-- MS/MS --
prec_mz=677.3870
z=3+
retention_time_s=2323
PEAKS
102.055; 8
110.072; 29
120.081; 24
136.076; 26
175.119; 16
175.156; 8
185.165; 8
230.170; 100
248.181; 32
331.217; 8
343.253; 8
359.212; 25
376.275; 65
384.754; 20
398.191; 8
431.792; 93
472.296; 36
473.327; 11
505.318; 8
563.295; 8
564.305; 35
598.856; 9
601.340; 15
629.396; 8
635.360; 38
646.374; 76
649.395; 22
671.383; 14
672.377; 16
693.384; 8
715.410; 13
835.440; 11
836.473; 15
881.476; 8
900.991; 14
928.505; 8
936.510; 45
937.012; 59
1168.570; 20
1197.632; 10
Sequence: [TMT6plex]-ELEAYFADK[TMT6plex]EK[TMT6plex]
Conf.: high, 99%
Modifications: a TMT 6/10/11-plex tag on the N-terminus, a TMT 6/10/11-plex tag on K9 and a TMT 6/10/11-plex tag on K11 | Elemental formula: C85[13C]12H151N16[15N]3O27 | Monoisotopic mass: 2029.1340 Da | Matched intensity: 50% | Bonds covered: 8 of 10 | Protein: Adhesin (DQK91_06585, A0A6P1ZI98) | Location: 11-21
Fragment ions: [(230.170, "cleaved tag"), (431.792, "y3^2"), (376.275, "y1"), (472.296, "b2"), (136.076, "immonium Y"), (359.212, "b1"), (120.081, "immonium F"), (1168.570, "b8"), (672.377, "b4"), (836.473, "y10^2"), (601.340, "b3"), (671.383, "precursor-18^3"), (715.410, "y8^2"), (835.440, "b5"), (102.055, "immonium E"), (505.318, "y2"), (331.217, "a1")]

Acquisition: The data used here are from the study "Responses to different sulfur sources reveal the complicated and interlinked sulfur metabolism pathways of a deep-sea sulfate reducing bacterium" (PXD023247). The sample was prepared from Oceanidesulfovibrio marinus. Recorded for this sample: run type: fraction series; strain: CS1; material: cells. Proteins were digested with trypsin. Data were collected with HCD fragmentation on Q Exactive Plus.